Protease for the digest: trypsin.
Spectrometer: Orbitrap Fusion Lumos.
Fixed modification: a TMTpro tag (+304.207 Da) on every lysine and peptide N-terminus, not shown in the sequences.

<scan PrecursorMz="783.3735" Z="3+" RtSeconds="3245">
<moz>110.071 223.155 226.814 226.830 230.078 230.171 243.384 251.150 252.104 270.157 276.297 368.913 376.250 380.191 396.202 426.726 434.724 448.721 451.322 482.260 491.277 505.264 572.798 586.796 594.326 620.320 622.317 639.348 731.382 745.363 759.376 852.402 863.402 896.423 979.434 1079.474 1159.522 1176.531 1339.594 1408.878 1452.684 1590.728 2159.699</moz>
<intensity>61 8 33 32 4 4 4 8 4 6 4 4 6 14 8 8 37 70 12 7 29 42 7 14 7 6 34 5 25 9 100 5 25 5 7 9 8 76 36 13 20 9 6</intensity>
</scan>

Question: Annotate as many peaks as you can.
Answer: {"620.320": "y_5", "863.402": "y_7", "1079.474": "y_9", "1176.531": "y_10", "1339.594": "y_11", "1452.684": "y_12", "376.250": "b_1", "491.277": "b_2", "622.317": "b_3", "759.376": "b_4", "380.191": "b_4²⁺", "448.721": "b_5²⁺", "505.264": "b_6²⁺", "586.796": "b_7²⁺", "594.326": "a_3", "731.382": "a_4", "223.155": "internal HL-CO", "230.078": "internal DN", "251.150": "internal HL", "110.071": "imm H"}

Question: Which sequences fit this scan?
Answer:
  ADMHHLYPTDNEMNSIR	99%

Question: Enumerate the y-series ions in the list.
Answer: y5, y7, y9, y10, y11 and y12.

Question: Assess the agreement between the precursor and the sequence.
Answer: Using the theoretical m/z of 783.3743, one obtains an error of -1.0 ppm.

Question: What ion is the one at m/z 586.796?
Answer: Ion: b_7²⁺. m/z: 586.796. Corresponds to the first 7 residues (ADMHHLY), charge 2+.

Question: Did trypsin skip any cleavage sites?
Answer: It has none.